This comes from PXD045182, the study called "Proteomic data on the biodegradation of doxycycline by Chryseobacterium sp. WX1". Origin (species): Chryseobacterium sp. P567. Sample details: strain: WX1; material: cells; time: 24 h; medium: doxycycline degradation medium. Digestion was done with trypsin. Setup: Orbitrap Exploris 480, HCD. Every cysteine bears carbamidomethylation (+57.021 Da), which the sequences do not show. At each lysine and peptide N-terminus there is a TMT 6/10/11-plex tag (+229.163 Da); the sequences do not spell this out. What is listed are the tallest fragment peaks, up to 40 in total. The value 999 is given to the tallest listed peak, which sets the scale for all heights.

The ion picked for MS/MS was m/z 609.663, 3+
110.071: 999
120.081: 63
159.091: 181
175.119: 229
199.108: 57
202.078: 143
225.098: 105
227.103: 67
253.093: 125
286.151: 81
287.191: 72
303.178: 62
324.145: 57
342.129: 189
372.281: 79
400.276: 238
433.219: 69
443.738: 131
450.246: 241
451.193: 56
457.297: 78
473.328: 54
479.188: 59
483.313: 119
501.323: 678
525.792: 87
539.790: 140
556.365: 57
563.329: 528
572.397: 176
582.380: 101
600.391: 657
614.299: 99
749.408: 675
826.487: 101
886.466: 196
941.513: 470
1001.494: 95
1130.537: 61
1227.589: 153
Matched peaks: 175.119 (y1); 303.178 (y2); 450.246 (y3); 563.329 (y4); 749.408 (y5); 886.466 (y6); 443.738 (y6(2+)); 1001.494 (y7); 1130.537 (y8); 1227.589 (y9); 614.299 (y9(2+)); 287.191 (b1); 400.276 (b2); 501.323 (b3); 600.391 (b4); 826.487 (b6); 941.513 (b7); 539.790 (b8(2+)); 286.151 (y2-NH3); 433.219 (y3-NH3); 483.313 (b3-H2O); 582.380 (b4-H2O); 372.281 (a2); 473.328 (a3); 572.397 (a4); 199.108 (internal PE-CO); 225.098 (internal DH-CO); 227.103 (internal PE); 253.093 (internal DH); 324.145 (internal HW); 342.129 (internal PED); 479.188 (internal PEDH); 110.071 (Imm-H); 120.081 (Imm-F); 159.091 (Imm-W)
Best hit: GITVPEDHWIFQR, 99%
Chemical formula: C82[13C]4H128N21[15N]O22
Explained intensity: 95%
Cleavages seen: 12 of 12
From protein: NUDIX domain-containing protein (EU348_21365, A0A411DTE6)
Residues: 109-121
Order not fixed by the main ion series: none